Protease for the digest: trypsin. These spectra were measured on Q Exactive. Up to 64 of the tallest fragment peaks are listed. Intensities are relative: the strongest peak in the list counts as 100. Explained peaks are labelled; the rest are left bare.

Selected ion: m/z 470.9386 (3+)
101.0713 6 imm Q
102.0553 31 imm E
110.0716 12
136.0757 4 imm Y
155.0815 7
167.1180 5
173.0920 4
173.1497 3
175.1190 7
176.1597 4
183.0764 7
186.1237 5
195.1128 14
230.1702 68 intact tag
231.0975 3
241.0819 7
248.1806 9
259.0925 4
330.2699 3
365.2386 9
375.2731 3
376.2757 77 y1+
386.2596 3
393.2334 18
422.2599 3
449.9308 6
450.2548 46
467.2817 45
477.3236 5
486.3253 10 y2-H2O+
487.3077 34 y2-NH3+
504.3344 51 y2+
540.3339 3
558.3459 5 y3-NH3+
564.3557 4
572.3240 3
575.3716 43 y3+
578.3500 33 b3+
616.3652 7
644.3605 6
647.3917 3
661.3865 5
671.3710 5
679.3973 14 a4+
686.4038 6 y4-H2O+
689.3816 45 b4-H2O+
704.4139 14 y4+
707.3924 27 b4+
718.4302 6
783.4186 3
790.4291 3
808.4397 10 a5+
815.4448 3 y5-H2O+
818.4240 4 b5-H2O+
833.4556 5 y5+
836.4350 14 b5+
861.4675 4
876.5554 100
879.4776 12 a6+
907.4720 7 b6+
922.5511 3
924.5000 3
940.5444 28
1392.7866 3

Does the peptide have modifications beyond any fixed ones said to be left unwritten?
Yes, this peptide carries a TMT 6/10/11-plex tag on K3 and a TMT 6/10/11-plex tag on K8.

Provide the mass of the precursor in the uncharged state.
Take the m/z, subtract 1.00728, multiply what remains by 3, and you get 1409.794 Da.

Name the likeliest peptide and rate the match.
1) YGK[+229.1629]EEAQK[+229.1629], confident

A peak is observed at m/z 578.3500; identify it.
The ion at m/z 578.3500 is b3+, corresponding to the first 3 residues (YGK), charge 1+.